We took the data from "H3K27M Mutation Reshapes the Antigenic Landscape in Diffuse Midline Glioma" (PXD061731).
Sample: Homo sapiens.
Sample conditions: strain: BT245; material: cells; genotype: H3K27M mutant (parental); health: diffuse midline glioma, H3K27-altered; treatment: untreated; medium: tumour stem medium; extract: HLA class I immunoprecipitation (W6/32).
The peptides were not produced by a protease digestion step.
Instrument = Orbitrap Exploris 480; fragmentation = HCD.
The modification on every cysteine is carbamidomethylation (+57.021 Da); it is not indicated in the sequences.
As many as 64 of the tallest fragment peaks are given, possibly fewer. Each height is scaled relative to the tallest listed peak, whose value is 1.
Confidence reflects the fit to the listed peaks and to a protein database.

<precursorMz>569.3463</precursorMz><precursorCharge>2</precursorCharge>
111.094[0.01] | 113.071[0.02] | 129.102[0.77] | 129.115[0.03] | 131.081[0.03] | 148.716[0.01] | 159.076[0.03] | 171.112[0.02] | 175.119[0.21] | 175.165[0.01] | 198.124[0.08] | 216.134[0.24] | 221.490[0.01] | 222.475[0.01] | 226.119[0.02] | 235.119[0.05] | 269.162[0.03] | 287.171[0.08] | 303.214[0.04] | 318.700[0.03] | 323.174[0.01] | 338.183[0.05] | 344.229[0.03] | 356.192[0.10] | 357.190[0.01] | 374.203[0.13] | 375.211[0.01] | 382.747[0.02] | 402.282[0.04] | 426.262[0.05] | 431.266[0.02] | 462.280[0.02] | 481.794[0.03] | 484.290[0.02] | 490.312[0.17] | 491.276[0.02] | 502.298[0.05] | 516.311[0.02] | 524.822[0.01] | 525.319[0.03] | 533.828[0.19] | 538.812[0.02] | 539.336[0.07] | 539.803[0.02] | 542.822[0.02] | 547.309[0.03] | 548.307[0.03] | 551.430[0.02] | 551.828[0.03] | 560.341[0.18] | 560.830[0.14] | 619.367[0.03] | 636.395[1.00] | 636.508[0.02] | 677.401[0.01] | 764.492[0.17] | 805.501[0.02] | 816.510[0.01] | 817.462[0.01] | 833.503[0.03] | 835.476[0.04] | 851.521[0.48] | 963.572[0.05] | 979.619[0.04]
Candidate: ASKSKPHVKR
Reliability: very strong, 99%
Theoretical neutral mass: 1136.6778 Da; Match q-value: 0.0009; Observed mass: 1136.678 Da
What each peak is:
111.094[0.01] "?" | 113.071[0.02] "?" | 129.102[0.77] "?" | 129.115[0.03] "R immonium" | 131.081[0.03] "a2" | 148.716[0.01] "?" | 159.076[0.03] "b2" | 171.112[0.02] "?" | 175.119[0.21] "y1" | 175.165[0.01] "?" | 198.124[0.08] "int(SK-H2O)" | 216.134[0.24] "int(SK)" | 221.490[0.01] "?" | 222.475[0.01] "?" | 226.119[0.02] "?" | 235.119[0.05] "int(PH)" | 269.162[0.03] "b3-H2O" | 287.171[0.08] "b3" | 303.214[0.04] "y2" | 318.700[0.03] "y5 2+" | 323.174[0.01] "?" | 338.183[0.05] "?" | 344.229[0.03] "int(KSK)" | 356.192[0.10] "b4-H2O" | 357.190[0.01] "?" | 374.203[0.13] "b4" | 375.211[0.01] "?" | 382.747[0.02] "y6 2+" | 402.282[0.04] "y3" | 426.262[0.05] "y7 2+" | 431.266[0.02] "?" | 462.280[0.02] "int(KPHV)" | 481.794[0.03] "y8-NH3 2+" | 484.290[0.02] "b5-H2O" | 490.312[0.17] "y8 2+" | 491.276[0.02] "?" | 502.298[0.05] "b5" | 516.311[0.02] "?" | 524.822[0.01] "y9-H2O 2+" | 525.319[0.03] "y9-NH3 2+" | 533.828[0.19] "y9 2+" | 538.812[0.02] "?" | 539.336[0.07] "y4" | 539.803[0.02] "?" | 542.822[0.02] "?" | 547.309[0.03] "?" | 548.307[0.03] "?" | 551.430[0.02] "?" | 551.828[0.03] "?" | 560.341[0.18] "prec-H2O 2+" | 560.830[0.14] "prec-NH3 2+" | 619.367[0.03] "y5-NH3" | 636.395[1.00] "y5" | 636.508[0.02] "?" | 677.401[0.01] "?" | 764.492[0.17] "y6" | 805.501[0.02] "?" | 816.510[0.01] "?" | 817.462[0.01] "b8-H2O" | 833.503[0.03] "y7-H2O" | 835.476[0.04] "b8" | 851.521[0.48] "y7" | 963.572[0.05] "b9" | 979.619[0.04] "y8"